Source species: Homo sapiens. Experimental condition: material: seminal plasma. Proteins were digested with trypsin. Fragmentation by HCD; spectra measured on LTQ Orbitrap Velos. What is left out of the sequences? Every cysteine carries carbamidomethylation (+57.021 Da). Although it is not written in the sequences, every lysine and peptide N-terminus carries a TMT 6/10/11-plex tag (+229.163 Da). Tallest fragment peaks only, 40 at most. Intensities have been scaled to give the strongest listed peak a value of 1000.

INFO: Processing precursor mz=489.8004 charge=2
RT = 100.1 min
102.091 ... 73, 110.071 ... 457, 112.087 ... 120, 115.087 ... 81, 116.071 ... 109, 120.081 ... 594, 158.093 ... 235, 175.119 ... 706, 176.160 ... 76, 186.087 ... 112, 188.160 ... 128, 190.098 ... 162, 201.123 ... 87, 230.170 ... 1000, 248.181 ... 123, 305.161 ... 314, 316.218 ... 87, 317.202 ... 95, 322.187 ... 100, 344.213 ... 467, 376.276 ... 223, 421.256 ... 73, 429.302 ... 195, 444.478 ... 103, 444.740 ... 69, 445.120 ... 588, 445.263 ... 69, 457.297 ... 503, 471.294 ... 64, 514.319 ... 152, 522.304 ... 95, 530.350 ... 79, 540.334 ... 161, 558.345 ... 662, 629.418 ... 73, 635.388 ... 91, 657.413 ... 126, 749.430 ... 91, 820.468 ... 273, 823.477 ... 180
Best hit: LGGTVFR (90%)
Modified residues: only the fixed ones; Calculated mass: 977.5861 Da; Intensity explained: 57%; Measured neutral mass: 977.586 Da; Order not fixed by the main ion series: L1-G3
Peak assignments: 175.119 (y1), 322.187 (y2), 421.256 (y3), 522.304 (y4), 457.297 (b3), 558.345 (b4), 657.413 (b5), 158.093 (y1-NH3), 305.161 (y2-NH3), 540.334 (b4-H2O), 429.302 (a3), 530.350 (a4), 629.418 (a5), 201.123 (internal TV), 112.087 (R-NH3 immonium), 120.081 (F immonium), 230.170 (cleaved tag)